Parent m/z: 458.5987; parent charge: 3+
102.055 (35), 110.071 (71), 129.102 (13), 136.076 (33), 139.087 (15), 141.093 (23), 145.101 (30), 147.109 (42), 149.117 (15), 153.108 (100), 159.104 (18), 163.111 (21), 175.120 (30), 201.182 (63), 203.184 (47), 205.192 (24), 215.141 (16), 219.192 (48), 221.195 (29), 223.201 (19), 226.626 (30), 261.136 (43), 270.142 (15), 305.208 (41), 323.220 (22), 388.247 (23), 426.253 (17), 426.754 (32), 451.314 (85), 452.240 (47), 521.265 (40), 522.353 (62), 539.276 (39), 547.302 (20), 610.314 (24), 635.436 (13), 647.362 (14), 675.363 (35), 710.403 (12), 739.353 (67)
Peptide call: (itraq8)-M(ox)SAELAK(itraq8)
Est. probability: 0.99
Mods: an iTRAQ 8-plex tag on the N-terminus, oxidation on M1 and an iTRAQ 8-plex tag on K7 | Mass error: -7.5 ppm | Share of listed intensity explained: 33% | Precursor neutral mass: 1372.774 Da | Stretches of unproven order: none
Marked peaks:
451.314: y1 +K(itraq8)
522.353: y2 +A
635.436: y3 +L
452.240: b1 +(itraq8)-M(ox)
539.276: b2 +S
610.314: b3 +A
739.353: b4 +E
521.265: b2-H2O
102.055: imm. E
305.208: cleaved tag

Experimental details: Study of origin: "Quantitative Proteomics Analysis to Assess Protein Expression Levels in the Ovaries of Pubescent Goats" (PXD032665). Sampled organism(s): Capra hircus. Conditions of this sample: strain: Anhui white goat; material: ovary; itraq mix: prepubertal and pubertal ovaries. Digestion enzyme: trypsin. The data come from Q Exactive HF.